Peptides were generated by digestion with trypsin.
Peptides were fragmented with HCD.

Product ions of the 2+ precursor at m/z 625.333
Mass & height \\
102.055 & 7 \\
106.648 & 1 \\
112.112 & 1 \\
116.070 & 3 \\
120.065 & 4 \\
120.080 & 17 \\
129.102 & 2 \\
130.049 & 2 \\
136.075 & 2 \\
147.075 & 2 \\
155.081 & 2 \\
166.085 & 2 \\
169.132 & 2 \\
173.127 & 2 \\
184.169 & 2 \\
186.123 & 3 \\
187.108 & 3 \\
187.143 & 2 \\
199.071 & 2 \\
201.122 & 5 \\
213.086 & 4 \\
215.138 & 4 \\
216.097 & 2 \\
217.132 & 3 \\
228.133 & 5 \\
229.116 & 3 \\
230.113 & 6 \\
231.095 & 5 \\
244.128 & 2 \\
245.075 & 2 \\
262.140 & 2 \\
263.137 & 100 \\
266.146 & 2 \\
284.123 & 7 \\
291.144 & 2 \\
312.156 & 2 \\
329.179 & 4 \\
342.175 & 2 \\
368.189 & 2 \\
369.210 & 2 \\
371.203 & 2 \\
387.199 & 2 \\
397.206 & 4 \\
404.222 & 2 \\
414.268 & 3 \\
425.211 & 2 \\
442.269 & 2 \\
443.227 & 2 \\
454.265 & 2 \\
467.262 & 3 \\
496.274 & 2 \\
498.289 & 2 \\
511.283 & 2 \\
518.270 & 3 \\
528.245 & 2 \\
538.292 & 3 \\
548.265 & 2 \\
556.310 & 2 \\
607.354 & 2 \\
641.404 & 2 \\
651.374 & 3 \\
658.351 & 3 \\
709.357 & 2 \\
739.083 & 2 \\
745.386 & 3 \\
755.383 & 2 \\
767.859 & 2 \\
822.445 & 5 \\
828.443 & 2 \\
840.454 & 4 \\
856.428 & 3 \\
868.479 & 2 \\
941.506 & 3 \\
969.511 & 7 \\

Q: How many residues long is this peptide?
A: Number of residues: 14.

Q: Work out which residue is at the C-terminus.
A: F = phenylalanine.

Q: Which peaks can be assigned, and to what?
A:
166.085	y1+ +F
263.137	y2+ +P
215.138	b2+ +LT
329.179	b4+ +GG
442.269	b5+ +L
556.310	b7+ +GG
840.454	b11+
538.292	b7-H2O+
651.374	b8-H2O+
822.445	b11-H2O+
969.511	b12-H2O+
187.143	a2+
414.268	a5+
216.097	int(TGG)
228.133	int(GGL)
120.080	Imm-F

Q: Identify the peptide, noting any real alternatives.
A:
1. LTGGLGGLGGGFPF (confidence 99%)

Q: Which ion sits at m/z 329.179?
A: m/z: 329.179 | Ion: b4+ | Description: the first 4 residues (LTGG), charge 1+